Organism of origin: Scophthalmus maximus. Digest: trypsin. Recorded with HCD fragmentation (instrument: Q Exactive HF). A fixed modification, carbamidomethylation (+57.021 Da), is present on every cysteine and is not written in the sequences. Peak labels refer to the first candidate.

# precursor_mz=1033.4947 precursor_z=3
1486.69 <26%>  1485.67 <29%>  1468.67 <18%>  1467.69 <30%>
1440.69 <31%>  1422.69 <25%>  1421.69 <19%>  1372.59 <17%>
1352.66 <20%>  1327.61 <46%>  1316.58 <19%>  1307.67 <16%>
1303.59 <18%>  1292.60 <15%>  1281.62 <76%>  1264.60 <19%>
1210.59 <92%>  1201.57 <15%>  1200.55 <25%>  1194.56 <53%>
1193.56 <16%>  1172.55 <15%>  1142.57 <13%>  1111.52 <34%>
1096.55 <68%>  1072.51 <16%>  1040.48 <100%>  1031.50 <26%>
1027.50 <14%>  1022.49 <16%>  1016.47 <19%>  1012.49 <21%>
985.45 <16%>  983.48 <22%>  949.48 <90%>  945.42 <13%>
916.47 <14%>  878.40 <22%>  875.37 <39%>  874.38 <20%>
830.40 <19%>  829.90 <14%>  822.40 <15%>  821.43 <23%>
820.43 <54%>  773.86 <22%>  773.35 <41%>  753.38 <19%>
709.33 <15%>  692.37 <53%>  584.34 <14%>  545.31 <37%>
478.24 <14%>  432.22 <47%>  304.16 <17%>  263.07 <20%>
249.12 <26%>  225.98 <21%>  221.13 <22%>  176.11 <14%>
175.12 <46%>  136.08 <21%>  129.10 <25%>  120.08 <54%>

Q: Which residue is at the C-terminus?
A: Arginine, i.e. R.

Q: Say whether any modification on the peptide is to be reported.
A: No reportable modification.

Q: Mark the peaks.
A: 175.12 is y1 +R, 478.24 is y4 +TAM, 753.38 is y6 +QF, 1040.48 is y9 +GTE, 1111.52 is y10 +A, 1327.61 is y12 +DT, 1440.69 is y13 +L, 1200.55 is y21++, 1485.67 is y26++, 584.34 is b5, 1012.49 is b9, 1172.55 is b10 +C, 1303.59 is b11 +M, 773.35 is b13++ +LE, 829.90 is b14++ +I, 1022.49 is y9-H2O, 1194.56 is y11-H2O, 1422.69 is y13-H2O, 120.08 is b2-H2O++, 1027.50 is prec-H2O+++, 830.40 is b14++ 13C

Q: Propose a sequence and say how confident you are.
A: KQVEVDGQQCMLEILDTAGTEQFTAMR, 0.99
Likely interfering peptide: FTLDCTHPVEDGIM[Oxidation]DAANFEQFLQER, charge 3, m/z 1033.80; its peaks: 249.12 is b2, 304.16 is y2, 432.22 is y3, 692.37 is y5, 820.43 is y6, 875.37 is b7, 949.48 is y7, 1096.55 is y8, 1281.62 is y10, 1352.66 is y11, 1372.59 is b12, 1467.69 is y12